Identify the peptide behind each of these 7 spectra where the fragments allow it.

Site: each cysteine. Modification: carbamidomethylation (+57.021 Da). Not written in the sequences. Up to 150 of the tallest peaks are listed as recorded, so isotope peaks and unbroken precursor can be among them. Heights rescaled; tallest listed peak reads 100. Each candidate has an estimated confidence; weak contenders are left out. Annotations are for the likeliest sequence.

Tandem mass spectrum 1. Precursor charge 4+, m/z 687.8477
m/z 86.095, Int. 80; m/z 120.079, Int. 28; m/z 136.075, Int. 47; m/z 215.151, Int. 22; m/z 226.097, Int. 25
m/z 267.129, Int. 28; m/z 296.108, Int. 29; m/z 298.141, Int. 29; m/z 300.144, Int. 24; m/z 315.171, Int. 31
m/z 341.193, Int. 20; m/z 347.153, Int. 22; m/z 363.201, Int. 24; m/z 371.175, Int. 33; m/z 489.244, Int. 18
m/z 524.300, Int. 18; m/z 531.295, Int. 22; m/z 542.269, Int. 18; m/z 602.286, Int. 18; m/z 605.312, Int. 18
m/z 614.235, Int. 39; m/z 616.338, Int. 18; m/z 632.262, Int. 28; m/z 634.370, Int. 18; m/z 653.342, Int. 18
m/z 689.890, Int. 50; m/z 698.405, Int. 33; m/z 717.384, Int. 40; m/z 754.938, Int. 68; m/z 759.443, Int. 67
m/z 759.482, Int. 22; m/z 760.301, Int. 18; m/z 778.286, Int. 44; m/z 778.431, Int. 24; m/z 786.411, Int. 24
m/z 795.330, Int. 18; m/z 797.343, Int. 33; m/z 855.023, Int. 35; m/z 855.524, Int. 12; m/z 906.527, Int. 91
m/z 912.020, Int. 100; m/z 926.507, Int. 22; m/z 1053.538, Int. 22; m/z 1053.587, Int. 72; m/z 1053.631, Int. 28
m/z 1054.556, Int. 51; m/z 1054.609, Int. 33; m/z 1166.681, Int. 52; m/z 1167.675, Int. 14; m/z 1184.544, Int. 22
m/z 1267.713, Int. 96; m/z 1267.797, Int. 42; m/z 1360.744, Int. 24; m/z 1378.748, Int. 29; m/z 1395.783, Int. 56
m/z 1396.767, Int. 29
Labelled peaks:
759.443,y6
906.527,y7
1053.587,y8
1166.681,y9
1267.713,y10
634.370,y10++
1395.783,y11
698.405,y11++
754.938,y12++
912.020,y15++
371.175,b4
632.262,b6
795.330,b7
1378.748,y11-NH3
689.890,y11-NH3++
614.235,b6-H2O
778.286,b7-NH3
315.171,int. NSL
86.095,immonium L/I
120.079,immonium F
136.075,immonium Y
1167.675,y9 isotope
Plausible peptides:
#1 NQGATCYMNSLLQTLFFTNQLRK	good

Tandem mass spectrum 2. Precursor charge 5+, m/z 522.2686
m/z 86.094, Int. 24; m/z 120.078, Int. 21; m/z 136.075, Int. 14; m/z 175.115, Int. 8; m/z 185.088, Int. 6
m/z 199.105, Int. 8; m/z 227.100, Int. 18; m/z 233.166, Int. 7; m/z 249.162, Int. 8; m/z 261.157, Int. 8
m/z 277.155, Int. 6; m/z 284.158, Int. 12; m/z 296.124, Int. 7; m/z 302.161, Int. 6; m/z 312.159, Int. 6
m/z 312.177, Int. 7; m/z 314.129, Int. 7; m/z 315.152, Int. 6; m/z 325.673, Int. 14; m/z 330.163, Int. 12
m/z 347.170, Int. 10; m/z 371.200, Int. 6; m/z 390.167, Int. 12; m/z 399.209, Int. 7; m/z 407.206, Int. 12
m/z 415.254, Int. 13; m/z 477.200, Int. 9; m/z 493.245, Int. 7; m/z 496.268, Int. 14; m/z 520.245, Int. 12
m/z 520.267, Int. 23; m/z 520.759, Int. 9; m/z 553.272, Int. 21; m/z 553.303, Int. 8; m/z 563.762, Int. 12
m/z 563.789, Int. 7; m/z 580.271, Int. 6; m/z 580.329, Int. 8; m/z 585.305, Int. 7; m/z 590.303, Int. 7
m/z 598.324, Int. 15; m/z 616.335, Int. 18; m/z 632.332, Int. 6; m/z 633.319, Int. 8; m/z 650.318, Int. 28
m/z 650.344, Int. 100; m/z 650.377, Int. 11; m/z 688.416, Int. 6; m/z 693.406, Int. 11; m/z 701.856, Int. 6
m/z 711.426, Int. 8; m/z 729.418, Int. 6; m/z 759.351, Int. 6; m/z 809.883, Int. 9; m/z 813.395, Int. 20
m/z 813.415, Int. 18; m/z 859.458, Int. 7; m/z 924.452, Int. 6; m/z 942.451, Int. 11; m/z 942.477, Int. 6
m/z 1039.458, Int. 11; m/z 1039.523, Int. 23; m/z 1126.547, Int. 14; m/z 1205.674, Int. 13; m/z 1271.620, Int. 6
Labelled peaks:
312.177,y2
399.209,y3
496.268,y4
650.344,y6
325.673,y6++
813.395,y7
407.206,y7++
942.451,y8
520.245,y9++
347.170,y9+++
1126.547,y10
563.762,y10++
701.856,y12++
759.351,y13++
809.883,y14++
415.254,b4
616.335,b6
729.418,b7
632.332,y6-H2O
633.319,y6-NH3
924.452,y8-H2O
284.158,b3-H2O
598.324,b6-H2O
859.458,b8-NH3
249.162,int. LY-CO
277.155,int. LY
390.167,int. PEY
477.200,int. YSPE
86.094,immonium L/I
120.078,immonium F
136.075,immonium Y
Plausible peptides:
#1 STLINSLFLTDLYSPEYPGPSHR	firm

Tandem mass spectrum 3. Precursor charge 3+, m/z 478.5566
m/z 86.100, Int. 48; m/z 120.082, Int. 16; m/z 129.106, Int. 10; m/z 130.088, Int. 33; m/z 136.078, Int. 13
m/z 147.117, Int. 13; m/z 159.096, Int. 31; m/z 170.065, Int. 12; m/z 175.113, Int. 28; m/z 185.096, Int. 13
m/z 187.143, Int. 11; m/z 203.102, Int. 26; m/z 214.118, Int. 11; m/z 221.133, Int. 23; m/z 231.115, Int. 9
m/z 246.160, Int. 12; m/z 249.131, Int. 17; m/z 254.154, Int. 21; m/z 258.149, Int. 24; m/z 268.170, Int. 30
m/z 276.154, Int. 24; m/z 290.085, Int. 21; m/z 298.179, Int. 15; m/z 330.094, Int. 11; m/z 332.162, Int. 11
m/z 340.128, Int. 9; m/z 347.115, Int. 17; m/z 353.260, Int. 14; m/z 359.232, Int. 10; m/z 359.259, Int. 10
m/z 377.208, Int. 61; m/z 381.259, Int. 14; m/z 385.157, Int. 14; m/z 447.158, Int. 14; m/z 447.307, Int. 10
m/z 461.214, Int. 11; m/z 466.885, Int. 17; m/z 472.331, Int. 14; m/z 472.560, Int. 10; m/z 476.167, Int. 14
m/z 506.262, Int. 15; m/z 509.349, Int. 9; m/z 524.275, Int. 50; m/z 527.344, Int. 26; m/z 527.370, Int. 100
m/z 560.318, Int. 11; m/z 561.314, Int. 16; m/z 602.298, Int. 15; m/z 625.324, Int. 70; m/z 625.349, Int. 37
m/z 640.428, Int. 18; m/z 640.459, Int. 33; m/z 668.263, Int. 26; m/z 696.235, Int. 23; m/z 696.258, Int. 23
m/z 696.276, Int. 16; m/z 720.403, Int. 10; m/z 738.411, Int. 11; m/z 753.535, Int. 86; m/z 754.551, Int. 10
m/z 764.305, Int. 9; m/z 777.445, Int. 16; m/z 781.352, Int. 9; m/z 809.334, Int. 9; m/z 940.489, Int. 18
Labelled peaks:
147.117,y1
276.154,y2
377.208,y3
524.275,y4
625.324,y5
738.411,y6
347.115,b2
476.167,b3
696.235,b5
809.334,b6
130.088,y1-NH3
258.149,y2-H2O
506.262,y4-H2O
720.403,y6-H2O
940.489,y8-H2O
472.560,precursor-H2O+++
86.100,immonium L/I
120.082,immonium F
136.078,immonium Y
Plausible peptides:
#1 WCEYGLTFTEK	firm

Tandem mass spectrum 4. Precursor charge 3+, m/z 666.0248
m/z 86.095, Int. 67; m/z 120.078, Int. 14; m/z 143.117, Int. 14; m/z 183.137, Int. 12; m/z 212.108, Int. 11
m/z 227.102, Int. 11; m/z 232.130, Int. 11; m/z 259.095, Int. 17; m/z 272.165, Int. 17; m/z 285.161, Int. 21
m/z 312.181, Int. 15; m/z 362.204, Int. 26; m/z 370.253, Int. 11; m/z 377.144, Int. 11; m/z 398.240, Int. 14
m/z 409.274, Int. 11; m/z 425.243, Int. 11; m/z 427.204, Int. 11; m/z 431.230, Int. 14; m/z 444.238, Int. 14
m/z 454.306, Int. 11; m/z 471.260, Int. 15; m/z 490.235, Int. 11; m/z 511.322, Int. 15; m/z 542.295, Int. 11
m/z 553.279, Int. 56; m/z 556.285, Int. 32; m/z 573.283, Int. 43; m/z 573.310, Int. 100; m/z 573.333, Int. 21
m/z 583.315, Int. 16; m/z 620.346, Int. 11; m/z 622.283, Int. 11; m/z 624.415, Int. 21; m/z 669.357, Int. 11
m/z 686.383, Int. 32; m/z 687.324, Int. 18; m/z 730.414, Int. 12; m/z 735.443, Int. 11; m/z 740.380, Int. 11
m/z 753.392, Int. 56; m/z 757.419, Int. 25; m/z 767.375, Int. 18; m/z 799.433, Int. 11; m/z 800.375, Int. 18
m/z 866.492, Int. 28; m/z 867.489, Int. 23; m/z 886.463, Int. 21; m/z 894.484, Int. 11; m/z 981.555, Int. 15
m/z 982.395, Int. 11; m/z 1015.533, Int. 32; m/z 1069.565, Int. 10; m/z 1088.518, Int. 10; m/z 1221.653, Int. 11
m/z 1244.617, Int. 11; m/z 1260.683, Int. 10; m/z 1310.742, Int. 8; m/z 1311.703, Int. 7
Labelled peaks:
362.204,y3
686.383,y6
757.419,y7
886.463,y8
398.240,b5
511.322,b6
624.415,b7
981.555,b10
669.357,y6-NH3
556.285,y10-NH3++
735.443,b8-H2O
143.117,a2
86.095,immonium L/I
Plausible peptides:
#1 GLGGILLEDIEEALPNSQK	firm

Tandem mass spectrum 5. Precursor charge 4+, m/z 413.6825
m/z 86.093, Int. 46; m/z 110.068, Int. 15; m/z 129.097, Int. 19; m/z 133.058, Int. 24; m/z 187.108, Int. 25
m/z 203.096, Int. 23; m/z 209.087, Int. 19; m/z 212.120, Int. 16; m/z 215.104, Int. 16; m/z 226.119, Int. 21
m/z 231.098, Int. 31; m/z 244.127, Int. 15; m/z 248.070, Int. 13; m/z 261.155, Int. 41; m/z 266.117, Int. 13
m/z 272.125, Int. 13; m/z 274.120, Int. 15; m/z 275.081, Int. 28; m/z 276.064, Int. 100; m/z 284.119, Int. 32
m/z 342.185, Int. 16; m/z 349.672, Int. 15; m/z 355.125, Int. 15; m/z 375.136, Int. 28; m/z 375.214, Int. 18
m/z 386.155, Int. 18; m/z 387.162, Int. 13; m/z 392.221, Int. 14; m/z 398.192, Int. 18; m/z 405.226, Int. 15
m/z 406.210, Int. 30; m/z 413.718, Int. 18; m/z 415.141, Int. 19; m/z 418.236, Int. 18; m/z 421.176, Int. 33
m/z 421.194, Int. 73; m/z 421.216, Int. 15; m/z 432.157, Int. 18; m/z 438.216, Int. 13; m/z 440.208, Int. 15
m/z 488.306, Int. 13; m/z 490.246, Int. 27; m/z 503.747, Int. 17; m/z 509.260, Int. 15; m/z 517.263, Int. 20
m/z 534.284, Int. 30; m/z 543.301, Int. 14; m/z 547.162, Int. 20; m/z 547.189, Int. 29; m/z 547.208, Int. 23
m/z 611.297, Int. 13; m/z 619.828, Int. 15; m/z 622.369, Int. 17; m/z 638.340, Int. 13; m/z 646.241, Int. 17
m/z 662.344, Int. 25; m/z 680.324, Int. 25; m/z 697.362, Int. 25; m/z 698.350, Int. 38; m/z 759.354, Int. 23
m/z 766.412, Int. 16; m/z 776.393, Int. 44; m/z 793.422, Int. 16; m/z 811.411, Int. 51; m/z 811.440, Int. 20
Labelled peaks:
261.155,y2
421.194,y3
662.344,y5
276.064,b2
375.136,b3
432.157,b4
547.189,b5
646.241,b6
244.127,y2-NH3
759.354,y6-NH3
680.324,y12-NH3++
248.070,a2
272.125,int. VGD
Plausible peptides:
#1 DCVGDVTENQICNK	firm

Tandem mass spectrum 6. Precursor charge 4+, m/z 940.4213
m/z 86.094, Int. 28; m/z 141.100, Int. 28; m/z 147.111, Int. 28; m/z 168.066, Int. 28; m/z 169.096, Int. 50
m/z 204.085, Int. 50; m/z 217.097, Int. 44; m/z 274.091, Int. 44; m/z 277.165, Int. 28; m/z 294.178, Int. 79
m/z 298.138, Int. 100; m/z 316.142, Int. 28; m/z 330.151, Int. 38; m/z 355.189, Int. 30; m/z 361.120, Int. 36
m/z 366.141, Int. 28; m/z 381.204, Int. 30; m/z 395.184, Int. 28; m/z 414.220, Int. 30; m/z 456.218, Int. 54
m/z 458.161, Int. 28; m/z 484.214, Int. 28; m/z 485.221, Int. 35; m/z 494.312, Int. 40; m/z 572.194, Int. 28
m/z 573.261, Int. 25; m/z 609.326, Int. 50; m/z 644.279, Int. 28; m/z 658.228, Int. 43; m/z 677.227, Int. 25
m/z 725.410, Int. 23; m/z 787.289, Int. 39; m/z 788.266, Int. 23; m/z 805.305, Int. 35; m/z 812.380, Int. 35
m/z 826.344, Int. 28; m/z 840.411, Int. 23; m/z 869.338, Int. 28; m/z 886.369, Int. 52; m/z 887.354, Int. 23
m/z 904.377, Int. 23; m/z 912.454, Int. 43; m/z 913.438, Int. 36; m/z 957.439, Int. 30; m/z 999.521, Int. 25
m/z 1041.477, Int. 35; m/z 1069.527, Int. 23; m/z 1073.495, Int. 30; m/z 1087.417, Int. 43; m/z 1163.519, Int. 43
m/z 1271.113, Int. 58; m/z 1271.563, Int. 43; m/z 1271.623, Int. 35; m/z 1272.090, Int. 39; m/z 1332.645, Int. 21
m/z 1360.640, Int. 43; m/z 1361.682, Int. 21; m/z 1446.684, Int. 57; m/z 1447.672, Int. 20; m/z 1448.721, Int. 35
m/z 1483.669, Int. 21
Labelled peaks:
147.111,y1
294.178,y2
609.326,y5
1041.477,y9
1360.640,y12
677.227,b7
805.305,b8
904.377,b9
840.411,y15-H2O++
458.161,b5-H2O
572.194,b6-H2O
787.289,b8-H2O
788.266,b8-NH3
886.369,b9-H2O
887.354,b9-NH3
1087.417,b11-H2O
361.120,int. CEA
86.094,immonium L/I
Plausible peptides:
#1 EDSGSNSQVNSLPAEWCEALHSFTAETSDDLSFK	tentative

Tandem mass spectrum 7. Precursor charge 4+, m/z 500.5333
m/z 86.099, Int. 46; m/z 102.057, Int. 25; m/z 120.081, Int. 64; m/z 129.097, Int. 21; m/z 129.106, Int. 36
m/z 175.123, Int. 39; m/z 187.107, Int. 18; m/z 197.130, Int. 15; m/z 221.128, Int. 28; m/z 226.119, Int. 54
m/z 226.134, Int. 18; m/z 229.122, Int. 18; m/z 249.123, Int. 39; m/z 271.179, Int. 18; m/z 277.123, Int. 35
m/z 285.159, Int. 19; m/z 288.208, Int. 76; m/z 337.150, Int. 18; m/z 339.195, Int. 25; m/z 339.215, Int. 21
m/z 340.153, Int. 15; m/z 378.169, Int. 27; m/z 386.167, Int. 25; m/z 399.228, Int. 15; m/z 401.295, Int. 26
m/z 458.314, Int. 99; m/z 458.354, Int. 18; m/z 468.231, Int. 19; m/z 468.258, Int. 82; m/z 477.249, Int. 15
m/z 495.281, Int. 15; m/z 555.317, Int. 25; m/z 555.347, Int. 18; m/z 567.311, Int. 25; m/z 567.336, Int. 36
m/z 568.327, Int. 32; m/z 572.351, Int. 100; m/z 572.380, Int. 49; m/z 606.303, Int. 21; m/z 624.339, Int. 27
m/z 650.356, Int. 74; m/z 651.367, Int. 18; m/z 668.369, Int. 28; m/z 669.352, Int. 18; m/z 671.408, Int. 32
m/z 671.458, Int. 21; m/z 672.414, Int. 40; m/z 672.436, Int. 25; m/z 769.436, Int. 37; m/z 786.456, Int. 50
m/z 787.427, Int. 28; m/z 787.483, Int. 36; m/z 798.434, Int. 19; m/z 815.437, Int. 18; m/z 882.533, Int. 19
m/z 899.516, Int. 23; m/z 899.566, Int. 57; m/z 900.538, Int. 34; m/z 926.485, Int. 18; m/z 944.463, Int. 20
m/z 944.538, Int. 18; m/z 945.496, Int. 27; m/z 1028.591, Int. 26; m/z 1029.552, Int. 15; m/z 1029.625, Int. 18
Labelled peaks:
175.123,y1
288.208,y2
401.295,y3
458.314,y4
572.351,y5
671.408,y6
786.456,y7
899.516,y8
1028.591,y9
624.339,b6
271.179,y2-NH3
555.317,y5-NH3
769.436,y7-NH3
129.106,a2
285.159,int. NGI
378.169,int. TFE
386.167,int. DVNG
668.369,int. PQIEVT
86.099,immonium L/I
102.057,immonium E
120.081,immonium F
Plausible peptides:
#1 GVPQIEVTFEIDVNGILR	good

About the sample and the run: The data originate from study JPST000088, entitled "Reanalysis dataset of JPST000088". The sample under study is from Homo sapiens. Raw data were re-searched with three search engines and a combined score under target-decoy FDR control. Runs are repeated analyses of the same fibroblast line, with no experimental groups. For digestion, trypsin was used. Recorded on TripleTOF 5600.